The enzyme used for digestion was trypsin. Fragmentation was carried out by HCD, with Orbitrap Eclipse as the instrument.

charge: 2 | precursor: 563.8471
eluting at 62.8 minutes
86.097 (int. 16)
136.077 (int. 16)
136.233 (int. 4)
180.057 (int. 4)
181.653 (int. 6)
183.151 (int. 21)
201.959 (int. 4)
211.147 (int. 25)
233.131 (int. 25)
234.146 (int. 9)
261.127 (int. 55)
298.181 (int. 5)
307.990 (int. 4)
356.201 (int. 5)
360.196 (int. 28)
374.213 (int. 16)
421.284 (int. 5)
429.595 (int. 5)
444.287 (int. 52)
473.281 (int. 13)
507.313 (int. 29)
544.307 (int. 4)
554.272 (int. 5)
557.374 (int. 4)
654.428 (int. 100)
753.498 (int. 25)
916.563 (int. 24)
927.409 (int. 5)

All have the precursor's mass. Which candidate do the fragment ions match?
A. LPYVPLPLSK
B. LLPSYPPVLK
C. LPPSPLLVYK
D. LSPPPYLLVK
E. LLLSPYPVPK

Result: A, LPYVPLPLSK.

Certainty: very high
Assigned peaks:
  234.146 y2
  444.287 y4
  557.374 y5
  654.428 y6
  753.498 y7
  916.563 y8
  507.313 y9++
  211.147 b2
  374.213 b3
  473.281 b4
  356.201 b3-H2O
  183.151 a2
  233.131 int(PY-CO)
  261.127 int(PY)
  298.181 int(PLS)
  360.196 int(PYV)
  421.284 int(PLPL)
  86.097 Imm-L/I
  136.077 Imm-Y